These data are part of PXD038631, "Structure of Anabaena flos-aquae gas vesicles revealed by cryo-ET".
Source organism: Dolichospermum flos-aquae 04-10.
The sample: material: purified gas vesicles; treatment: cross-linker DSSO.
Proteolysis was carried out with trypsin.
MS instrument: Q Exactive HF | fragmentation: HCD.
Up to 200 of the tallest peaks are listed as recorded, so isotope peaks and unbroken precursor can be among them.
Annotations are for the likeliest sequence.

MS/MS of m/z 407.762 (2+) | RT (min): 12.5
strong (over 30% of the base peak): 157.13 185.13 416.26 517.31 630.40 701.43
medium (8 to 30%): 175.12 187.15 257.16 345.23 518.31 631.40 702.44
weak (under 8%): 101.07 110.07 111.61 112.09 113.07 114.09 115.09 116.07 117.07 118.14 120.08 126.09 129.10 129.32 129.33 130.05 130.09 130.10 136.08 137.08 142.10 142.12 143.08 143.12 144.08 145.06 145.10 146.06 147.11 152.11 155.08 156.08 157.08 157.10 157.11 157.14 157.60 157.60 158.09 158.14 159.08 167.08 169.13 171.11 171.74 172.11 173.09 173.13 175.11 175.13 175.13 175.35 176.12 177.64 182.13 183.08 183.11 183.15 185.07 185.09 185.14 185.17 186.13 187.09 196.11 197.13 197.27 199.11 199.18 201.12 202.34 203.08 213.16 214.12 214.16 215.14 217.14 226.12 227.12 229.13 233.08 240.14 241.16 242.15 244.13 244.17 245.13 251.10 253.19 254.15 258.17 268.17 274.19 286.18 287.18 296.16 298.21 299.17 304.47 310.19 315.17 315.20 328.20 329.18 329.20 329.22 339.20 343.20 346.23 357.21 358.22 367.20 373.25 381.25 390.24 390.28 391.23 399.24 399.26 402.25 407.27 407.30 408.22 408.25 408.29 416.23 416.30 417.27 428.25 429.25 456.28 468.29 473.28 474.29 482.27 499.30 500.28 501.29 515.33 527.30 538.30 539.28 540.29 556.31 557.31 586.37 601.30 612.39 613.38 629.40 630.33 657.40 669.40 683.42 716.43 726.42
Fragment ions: y5 at 517.31 | y6 at 630.40 | a2 at 157.13 | y7 at 701.43 | b2 at 185.13 | y4 at 416.26 | y1 at 175.12 | y5 13C at 518.31 | y6 13C at 631.40 | y7 13C at 702.44 | y2-NH3 at 257.16 | y3 at 345.23 | internal-IT-CO at 187.15 | internal-TAA at 244.13 | internal-IT at 215.14 | y3-NH3 at 328.20 | internal-AIT-H2O at 268.17 | internal-AIT at 286.18 | y1-NH3 at 158.09 | y4 13C at 417.27 | internal-IT-H2O at 197.13 | internal-AV-CO at 143.12 | internal-TA at 173.09 | y2 at 274.19 | internal-AITA at 357.21 | internal-AV at 171.11 | y6-H2O at 612.39 | y5-NH3 at 500.28 | y4-NH3 at 399.24 | internal-TAAV at 343.20 | y5-H2O at 499.30 | b2 13C at 186.13 | y7-H2O at 683.42 | internal-AAV at 242.15 | internal-AA-CO at 115.09 | imm R-NH3 at 112.09 | internal-TA-CO at 145.10 | y3 13C at 346.23 | y1-H2O at 157.11 | b3 at 298.21 | y3-NH3 13C at 329.20 | b4 at 399.26 | internal-AA at 143.08 | internal-AIT 13C at 287.18 | internal-AITA 13C at 358.22 | b4-H2O at 381.25 | internal-TAA-H2O at 226.12 | internal-TA-H2O at 155.08 | y5-NH3 13C at 501.29 | internal-TAA 13C at 245.13 | y2-NH3 13C at 258.17
Proposed peptides:
* LAITAAVR (99%)
Mods: none; Monoisotopic mass: 813.5072 Da; Explained intensity: 79%; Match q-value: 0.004; Protein match: Fructose-bisphosphate aldolase class II (fba, A0ACC7S7B7); Species: Dolichospermum flos-aquae; Precursor neutral mass: 813.509 Da